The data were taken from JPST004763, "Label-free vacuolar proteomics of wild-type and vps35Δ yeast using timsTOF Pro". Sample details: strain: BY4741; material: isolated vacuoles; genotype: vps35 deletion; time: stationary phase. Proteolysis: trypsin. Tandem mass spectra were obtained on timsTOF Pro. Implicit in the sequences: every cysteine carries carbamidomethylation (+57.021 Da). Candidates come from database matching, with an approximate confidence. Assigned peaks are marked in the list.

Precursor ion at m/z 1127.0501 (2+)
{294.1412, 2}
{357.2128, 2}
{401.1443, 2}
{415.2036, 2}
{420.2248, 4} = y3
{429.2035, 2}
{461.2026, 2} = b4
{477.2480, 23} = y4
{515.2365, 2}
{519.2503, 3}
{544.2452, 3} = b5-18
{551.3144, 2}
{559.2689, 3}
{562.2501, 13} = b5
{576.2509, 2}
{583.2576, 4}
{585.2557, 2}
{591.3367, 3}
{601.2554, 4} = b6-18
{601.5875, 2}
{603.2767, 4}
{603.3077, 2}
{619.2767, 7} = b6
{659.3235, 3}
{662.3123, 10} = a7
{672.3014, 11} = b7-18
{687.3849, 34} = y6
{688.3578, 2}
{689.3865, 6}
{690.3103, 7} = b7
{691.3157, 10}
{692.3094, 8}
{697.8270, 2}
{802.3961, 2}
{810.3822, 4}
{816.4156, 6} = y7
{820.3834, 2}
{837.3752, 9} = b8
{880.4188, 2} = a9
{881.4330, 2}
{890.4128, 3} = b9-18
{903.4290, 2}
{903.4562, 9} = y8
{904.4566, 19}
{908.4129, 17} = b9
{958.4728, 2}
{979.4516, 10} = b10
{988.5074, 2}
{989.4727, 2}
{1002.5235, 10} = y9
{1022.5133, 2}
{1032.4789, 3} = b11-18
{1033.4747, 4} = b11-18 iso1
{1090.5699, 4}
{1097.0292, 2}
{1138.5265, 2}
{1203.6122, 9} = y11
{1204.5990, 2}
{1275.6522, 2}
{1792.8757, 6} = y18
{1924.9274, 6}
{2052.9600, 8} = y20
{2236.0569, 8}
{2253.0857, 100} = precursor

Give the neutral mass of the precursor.
By the relation M = (m/z − 1.00728) × 2, M is 2252.086 Da.

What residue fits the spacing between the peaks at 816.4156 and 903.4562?
With a residue mass of 87.0320, serine (S) matches the gap of 87.0406.

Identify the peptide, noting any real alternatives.
* SIEMTGAFAAANSVSEPIGCIK (prob. 99%)

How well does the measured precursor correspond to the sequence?
With a calculated m/z of 1127.0481, the error comes to +1.7 ppm.